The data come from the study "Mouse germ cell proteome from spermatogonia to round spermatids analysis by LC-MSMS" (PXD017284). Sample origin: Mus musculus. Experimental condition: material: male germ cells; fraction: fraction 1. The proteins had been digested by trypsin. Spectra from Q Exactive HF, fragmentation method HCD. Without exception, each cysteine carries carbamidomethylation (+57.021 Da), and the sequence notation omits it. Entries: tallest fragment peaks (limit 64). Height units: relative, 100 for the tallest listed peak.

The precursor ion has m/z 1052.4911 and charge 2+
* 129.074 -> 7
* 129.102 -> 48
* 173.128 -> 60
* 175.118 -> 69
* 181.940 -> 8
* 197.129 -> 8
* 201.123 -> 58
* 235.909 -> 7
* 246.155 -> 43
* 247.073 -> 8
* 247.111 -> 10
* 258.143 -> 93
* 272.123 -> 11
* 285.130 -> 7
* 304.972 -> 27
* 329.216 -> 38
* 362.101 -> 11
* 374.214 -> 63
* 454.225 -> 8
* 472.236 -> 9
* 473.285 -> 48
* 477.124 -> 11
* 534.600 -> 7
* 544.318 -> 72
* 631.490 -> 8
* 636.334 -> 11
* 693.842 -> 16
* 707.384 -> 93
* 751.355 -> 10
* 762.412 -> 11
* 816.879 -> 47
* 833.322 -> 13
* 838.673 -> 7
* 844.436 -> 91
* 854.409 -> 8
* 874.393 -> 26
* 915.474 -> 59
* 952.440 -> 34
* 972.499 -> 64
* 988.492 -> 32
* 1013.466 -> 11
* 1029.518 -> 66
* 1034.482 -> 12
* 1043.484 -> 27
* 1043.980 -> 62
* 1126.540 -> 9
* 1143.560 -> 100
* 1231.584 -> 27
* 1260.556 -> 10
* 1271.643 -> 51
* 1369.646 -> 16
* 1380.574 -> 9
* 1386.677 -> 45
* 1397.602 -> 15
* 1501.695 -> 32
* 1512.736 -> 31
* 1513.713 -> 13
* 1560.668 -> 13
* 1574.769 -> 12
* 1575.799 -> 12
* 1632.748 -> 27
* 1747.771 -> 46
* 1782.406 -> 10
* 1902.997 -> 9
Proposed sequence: SLGVDMDDKNNAHYAVQAR (secure)
Explained intensity: 77% | Cleavages seen: 17 of 18 | Protein match: GTP-binding protein 4 (Gtpbp4, Q99ME9) | Observed mass: 2102.968 Da | Order not fixed by the main ion series: S1-L2
Labelled peaks:
173.128 a2
175.118 y1
201.123 b2
246.155 y2
247.073 int(DM)
258.143 b3
272.123 int(GVD)
362.101 int(DMD)
374.214 y3
454.225 b5-H2O
472.236 b5
473.285 y4
477.124 int(DMDD)
544.318 y5
636.334 y11++
693.842 y12++
707.384 y6
751.355 y13++
816.879 y14++
833.322 b8
844.436 y7
874.393 y15++
915.474 y8
952.440 y17++
1029.518 y9
1043.484 precursor-H2O++
1043.980 precursor-NH3++
1126.540 y10-NH3
1143.560 y10
1260.556 b12
1271.643 y11
1369.646 y12-NH3
1380.574 b13-NH3
1386.677 y12
1397.602 b13
1501.695 y13
1560.668 b14
1632.748 y14
1747.771 y15